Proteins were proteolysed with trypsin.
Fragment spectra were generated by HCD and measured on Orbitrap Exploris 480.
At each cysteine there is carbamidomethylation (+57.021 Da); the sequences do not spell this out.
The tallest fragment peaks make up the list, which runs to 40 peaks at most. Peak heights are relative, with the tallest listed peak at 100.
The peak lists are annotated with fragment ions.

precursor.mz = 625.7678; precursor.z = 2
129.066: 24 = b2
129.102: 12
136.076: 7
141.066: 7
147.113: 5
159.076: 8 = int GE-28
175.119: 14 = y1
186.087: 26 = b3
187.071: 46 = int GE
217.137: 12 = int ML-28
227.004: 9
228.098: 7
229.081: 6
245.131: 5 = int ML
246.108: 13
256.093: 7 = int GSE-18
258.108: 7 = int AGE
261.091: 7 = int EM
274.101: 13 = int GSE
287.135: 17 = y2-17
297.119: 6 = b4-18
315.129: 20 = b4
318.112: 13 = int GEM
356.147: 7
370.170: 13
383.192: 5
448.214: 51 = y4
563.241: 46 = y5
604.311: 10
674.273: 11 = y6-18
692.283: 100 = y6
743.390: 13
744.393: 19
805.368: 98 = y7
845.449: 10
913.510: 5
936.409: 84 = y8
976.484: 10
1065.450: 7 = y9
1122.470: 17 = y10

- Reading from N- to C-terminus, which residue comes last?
  R = arginine.

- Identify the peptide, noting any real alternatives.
  GAGEMLEDGSER 99%

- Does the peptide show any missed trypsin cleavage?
  Missed sites: 0.

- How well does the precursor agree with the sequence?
  From the calculated m/z, 625.7695, an error of -2.7 ppm follows.

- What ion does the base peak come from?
  What appears at m/z 692.283 is y6, namely the last 6 residues (EDGSER), charge 1+.

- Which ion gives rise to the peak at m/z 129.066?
  Assignment for m/z 129.066: b2, i.e. the first 2 residues (GA), charge 1+.